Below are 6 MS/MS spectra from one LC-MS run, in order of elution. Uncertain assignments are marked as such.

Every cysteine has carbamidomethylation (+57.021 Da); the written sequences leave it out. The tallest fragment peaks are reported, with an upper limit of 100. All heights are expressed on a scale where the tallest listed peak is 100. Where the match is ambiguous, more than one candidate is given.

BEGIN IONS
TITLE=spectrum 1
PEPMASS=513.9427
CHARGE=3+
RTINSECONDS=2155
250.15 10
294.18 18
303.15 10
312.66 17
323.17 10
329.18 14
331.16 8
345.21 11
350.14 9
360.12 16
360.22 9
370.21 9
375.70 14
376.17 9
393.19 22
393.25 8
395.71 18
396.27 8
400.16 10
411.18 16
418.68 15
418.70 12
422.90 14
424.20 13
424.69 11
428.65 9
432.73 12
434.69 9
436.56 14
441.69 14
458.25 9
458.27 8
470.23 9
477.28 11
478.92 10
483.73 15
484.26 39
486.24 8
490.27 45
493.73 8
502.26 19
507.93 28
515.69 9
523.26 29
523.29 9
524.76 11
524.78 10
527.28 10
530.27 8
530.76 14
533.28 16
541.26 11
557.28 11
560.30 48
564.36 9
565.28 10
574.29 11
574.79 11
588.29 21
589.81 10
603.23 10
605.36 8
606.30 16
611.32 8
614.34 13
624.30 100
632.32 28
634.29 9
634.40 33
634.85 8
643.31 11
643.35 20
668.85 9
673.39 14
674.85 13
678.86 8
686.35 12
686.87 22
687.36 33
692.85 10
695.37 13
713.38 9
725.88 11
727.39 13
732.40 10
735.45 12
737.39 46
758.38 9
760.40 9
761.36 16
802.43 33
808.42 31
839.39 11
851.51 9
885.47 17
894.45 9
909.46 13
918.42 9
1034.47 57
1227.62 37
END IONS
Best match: SKLESSVAITTM(+15.99)GAK with an M+1 precursor, fairly confident, 90%
Mods: oxidation on M12 | Share of listed intensity explained: 25% | Precursor neutral mass: 1538.806 Da (M+1 peak)
Ion assignments: y8-H2O++ 395.71, b4 458.27, precursor-NH3+++ 507.93, y5 523.26, b5-H2O 527.28, y6-CH4SO 560.30, y6 624.30, b6 632.32, y7-CH4SO 673.39, b7-H2O 713.38, y7 737.39, b8 802.43, y8 808.42

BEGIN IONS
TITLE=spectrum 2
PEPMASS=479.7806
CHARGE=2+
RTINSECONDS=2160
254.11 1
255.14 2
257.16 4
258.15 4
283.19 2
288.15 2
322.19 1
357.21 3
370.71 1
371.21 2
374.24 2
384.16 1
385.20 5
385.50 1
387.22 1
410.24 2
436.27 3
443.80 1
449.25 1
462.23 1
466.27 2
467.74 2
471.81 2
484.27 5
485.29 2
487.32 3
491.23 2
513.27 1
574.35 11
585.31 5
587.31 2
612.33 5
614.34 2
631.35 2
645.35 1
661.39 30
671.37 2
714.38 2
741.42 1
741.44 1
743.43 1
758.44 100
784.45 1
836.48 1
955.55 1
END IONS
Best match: SLPSSLVQK, confident, 99%
Mods: none | Share of listed intensity explained: 81% | Precursor neutral mass: 957.547 Da
Ion assignments: y2-H2O 257.16, y2-NH3 258.15, y6-H2O++ 322.19, y3-NH3 357.21, y7-NH3++ 371.21, y3 374.24, b4 385.20, internal-SSLV 387.22, y8++ 436.27, internal-PSSLV 484.27, y4 487.32, y5 574.35, b6 585.31, internal-PSSLVQ 612.33, y6 661.39, y7-NH3 741.42, y7 758.44

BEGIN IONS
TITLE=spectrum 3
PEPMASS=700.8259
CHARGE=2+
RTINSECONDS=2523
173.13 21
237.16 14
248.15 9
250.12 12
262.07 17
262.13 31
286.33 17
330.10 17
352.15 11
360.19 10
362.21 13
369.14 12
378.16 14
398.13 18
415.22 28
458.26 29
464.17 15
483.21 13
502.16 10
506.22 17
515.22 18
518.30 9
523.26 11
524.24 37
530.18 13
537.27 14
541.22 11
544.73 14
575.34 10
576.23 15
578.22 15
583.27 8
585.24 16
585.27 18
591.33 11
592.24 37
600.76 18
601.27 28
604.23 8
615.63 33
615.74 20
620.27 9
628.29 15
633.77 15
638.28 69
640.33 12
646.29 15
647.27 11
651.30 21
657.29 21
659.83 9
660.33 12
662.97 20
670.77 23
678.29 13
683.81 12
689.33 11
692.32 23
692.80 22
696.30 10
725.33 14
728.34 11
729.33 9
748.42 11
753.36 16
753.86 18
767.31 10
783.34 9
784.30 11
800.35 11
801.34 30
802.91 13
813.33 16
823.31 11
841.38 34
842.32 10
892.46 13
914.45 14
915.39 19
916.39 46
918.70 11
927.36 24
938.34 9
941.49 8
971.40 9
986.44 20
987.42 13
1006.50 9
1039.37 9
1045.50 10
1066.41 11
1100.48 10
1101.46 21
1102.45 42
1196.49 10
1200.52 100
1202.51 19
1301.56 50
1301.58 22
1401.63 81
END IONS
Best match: VTVDANYN(+0.98)FNDK, leaning, 65% / VTVDANYNFN(+0.98)DK, doubtful, 20%
Precursor neutral mass: 1399.637 Da
Ion assignments (top candidate): y2 262.13, b4 415.22, y4-NH3 506.22, y4 523.26, b6-NH3 583.27, y10-NH3++ 592.24, y10++ 600.76, y5-H2O 620.27, y5 638.28, y11++ 651.30, precursor-NH3++ 692.32, y6-H2O 783.34, y6-NH3 784.30, y6 801.34, y7 915.39, y8 986.44, y9 1101.46, y10 1200.52, y11 1301.56

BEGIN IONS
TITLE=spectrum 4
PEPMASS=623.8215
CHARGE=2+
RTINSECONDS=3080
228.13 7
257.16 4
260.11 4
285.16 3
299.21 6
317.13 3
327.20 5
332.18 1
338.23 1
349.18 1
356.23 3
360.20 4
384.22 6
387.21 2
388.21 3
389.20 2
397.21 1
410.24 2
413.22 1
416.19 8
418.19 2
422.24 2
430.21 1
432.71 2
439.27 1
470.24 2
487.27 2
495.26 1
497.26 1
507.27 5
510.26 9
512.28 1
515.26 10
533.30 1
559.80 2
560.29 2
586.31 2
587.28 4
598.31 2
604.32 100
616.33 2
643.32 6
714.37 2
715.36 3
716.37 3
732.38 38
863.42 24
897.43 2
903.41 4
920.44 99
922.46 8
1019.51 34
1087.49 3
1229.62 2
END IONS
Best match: GAVVGMQPFGGAR, confident, 99%
Mods: none | Share of listed intensity explained: 87% | Precursor neutral mass: 1245.628 Da
Ion assignments: b3 228.13, internal-MQ 260.11, a4 299.21, internal-GMQ 317.13, b4 327.20, a5 356.23, y4 360.20, b5 384.22, internal-VVGM 387.21, internal-VGMQ 416.19, internal-QPFG 430.21, a6 487.27, b6-H2O 497.26, y5 507.27, y10++ 510.26, b6 515.26, y11++ 559.80, y6-NH3 587.28, y6 604.32, b7 643.32, y7-NH3 715.36, y7 732.38, y8 863.42, y9-NH3 903.41, y9 920.44, y10 1019.51

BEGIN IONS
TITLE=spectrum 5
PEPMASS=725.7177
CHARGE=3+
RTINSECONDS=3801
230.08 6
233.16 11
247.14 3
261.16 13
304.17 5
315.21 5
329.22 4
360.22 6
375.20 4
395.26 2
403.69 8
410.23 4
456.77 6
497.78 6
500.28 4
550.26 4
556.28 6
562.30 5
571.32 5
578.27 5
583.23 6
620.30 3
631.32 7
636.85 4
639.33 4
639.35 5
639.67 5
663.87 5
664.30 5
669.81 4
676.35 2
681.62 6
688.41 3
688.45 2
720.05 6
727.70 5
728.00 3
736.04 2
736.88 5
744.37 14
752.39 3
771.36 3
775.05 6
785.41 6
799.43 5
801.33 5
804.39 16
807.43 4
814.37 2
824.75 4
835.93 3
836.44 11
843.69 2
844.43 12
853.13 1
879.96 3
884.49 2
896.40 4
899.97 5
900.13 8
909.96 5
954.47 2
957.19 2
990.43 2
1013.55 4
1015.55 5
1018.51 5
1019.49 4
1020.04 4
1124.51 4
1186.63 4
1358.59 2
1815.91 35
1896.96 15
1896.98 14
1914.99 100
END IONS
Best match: FIVGATVLDNKNVENGISER, fairly confident, 90%
Mods: none | Share of listed intensity explained: 54% | Precursor neutral mass: 2174.131 Da
Ion assignments: internal-DN 230.08, a2 233.16, b2 261.16, y2 304.17, b3 360.22, b6-H2O 571.32, b12++ 636.85, b7 688.41, precursor-NH3+++ 720.05, y13++ 744.37, b15-NH3++ 799.43, y7 804.39, y15-NH3++ 835.93, b16++ 836.44, y15++ 844.43, y16++ 879.96, y17-NH3++ 899.97, b10-NH3 1013.55, y17 1815.91, y18-H2O 1896.98, y18 1914.99

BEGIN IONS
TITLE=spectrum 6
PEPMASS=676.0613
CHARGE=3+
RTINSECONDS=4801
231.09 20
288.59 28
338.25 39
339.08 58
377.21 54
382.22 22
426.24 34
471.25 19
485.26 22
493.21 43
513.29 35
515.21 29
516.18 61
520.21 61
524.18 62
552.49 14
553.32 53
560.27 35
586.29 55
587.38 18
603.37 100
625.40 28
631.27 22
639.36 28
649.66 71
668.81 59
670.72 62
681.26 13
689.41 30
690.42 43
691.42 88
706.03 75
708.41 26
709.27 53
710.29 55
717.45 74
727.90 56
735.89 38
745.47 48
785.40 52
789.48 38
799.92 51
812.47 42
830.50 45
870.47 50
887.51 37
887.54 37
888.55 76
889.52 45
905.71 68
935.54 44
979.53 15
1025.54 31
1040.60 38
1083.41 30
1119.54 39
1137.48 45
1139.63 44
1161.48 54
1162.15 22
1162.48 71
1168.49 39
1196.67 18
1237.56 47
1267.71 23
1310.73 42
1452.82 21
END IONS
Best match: GVGLINKVEDIGNILIETK with an M+1 precursor, tentative, 55%
Precursor neutral mass: 2025.162 Da (M+1 peak)
Ion assignments: y3 377.21, b10++ 513.29, y5 603.37, y13-NH3++ 727.90, y7 830.50, y8 887.51, b17++ 889.52

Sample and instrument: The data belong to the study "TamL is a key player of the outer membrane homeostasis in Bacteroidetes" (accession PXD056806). Species of origin: Flavobacterium johnsoniae. The sample: medium: CYE medium. enzyme=trypsin. For these measurements the instrument was timsTOF Pro.